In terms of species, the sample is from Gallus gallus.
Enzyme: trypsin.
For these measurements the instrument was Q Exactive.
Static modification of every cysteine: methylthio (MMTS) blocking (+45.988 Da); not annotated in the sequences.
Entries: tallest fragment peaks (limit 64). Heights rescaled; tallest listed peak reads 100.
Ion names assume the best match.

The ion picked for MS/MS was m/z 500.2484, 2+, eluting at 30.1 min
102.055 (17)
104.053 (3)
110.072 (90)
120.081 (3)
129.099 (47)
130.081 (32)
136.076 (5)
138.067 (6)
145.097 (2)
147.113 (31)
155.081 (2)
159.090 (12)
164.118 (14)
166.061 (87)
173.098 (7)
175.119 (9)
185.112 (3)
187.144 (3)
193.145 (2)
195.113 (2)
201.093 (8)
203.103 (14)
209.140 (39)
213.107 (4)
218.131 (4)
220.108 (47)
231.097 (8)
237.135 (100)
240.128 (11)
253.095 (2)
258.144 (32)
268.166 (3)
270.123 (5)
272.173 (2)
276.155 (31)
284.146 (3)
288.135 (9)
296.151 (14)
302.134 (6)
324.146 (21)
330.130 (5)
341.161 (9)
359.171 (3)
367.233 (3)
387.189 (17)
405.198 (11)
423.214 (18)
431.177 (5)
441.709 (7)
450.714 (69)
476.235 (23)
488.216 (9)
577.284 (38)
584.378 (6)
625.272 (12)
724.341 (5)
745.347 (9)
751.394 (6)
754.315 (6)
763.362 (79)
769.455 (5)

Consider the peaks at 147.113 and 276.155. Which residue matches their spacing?
The observed gap, 129.042, agrees with the residue mass of glutamate (E), 129.043.

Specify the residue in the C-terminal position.
Lysine, written K.

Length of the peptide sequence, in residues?
8 residues in total.

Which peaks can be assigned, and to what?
{"y1 +K": 147.113, "y2 +E": 276.155, "y3 +E": 405.198, "y4 +A": 476.235, "y5 +T": 577.284, "y6 +W": 763.362, "y7(2+) +H": 450.714, "b2 +VH": 237.135, "b3 +W": 423.214, "b6 +TAE": 724.341, "y2-H2O": 258.144, "y3-H2O": 387.189, "y6-H2O": 745.347, "y7-H2O(2+)": 441.709, "a2": 209.140, "WT-H2O internal": 270.123, "WT internal": 288.135, "HW-CO internal": 296.151, "TAE internal": 302.134, "HW internal": 324.146, "AEE internal": 330.130, "WTA-H2O internal": 341.161, "WTA internal": 359.171, "TAEE internal": 431.177, "WTAE internal": 488.216, "E immonium": 102.055, "H immonium": 110.072, "W immonium": 159.090}

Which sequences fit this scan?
{"VHWTAEEK": "almost certain, 99%"}